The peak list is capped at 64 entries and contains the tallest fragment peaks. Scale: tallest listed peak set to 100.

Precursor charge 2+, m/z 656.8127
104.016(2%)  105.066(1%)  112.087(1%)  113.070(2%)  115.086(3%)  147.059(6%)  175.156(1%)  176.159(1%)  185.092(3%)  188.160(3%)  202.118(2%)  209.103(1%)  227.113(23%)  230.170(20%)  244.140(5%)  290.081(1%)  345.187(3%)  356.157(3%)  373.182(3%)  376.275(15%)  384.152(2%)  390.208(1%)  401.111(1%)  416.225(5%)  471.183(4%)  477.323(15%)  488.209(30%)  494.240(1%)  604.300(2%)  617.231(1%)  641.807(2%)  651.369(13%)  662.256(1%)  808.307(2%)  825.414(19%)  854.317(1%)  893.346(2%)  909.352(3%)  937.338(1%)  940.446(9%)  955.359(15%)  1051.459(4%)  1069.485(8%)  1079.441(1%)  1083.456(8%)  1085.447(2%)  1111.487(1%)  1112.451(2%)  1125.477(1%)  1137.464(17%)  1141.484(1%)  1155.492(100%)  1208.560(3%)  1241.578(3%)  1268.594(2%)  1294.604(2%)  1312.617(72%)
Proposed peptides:
  SREDC(pam)C(pam)TK(tmt)	high, 99%
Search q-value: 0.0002 | Protein match: Isoform 2 of Neuronal membrane glycoprotein M6-b (Gpm6b, P35803-2) | Residues: 297-304 | Observed mass: 1311.611 Da | Residues whose order the peaks leave open: S1-R2
Identified fragments: 376.28 [y1] | 477.32 [y2] | 651.37 [y3] | 825.41 [y4] | 940.45 [y5] | 1069.49 [y6] | 244.14 [b2] | 373.18 [b3] | 488.21 [b4] | 662.26 [b5] | 1208.56 [y7-17] | 227.11 [b2-17] | 356.16 [b3-17] | 471.18 [b4-17] | 345.19 [a3] | 1312.62 [prec] | 112.09 [Imm-R-17] | 230.17 [tag ion]

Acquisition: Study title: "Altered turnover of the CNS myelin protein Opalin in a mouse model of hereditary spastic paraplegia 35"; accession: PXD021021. Sample organism: Mus musculus. Experimental condition: material: brain myelin; mixed conditions: wild type and FA2H knockout at 6, 13 and 17 months. Proteins were subjected to digestion with trypsin. The experiment used LTQ Orbitrap Velos as its mass spectrometer. Multiply charged fragments may be listed at their singly charged m/z, since the data were charge-deconvoluted.